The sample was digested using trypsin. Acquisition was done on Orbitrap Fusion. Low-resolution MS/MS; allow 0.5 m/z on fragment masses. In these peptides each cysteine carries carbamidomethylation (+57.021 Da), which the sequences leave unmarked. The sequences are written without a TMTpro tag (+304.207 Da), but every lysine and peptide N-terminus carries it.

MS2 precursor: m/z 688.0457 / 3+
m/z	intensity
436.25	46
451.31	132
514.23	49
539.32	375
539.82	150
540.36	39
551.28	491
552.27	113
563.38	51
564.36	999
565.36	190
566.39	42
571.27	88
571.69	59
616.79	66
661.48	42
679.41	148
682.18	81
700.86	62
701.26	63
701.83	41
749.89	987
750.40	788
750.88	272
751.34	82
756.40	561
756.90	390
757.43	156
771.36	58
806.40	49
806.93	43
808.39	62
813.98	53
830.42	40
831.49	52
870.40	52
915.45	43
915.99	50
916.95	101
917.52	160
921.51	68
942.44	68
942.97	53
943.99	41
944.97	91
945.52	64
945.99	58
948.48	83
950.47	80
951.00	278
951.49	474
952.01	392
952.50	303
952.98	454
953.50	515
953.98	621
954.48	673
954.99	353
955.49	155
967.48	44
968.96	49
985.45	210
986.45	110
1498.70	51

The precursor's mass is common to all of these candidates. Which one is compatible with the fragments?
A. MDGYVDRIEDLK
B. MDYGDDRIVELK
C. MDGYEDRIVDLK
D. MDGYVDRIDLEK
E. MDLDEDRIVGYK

Selected: A, MDGYVDRIEDLK.

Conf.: near certain, 99%
Identified fragments: 451.31 -> y1, 564.36 -> y2, 679.41 -> y3, 808.39 -> y4, 921.51 -> y5, 539.32 -> y6^2, 756.40 -> y10^2, 813.98 -> y11^2, 436.25 -> b1, 551.28 -> b2, 771.36 -> b4, 870.40 -> b5, 985.45 -> b6, 571.27 -> b7^2, 1498.70 -> b10, 749.89 -> b10^2, 806.40 -> b11^2, 661.48 -> y3-H2O, 967.48 -> b6-H2O, 682.18 -> precursor-H2O^3, 552.27 -> b2 isotope, 565.36 -> y2 isotope, 986.45 -> b6 isotope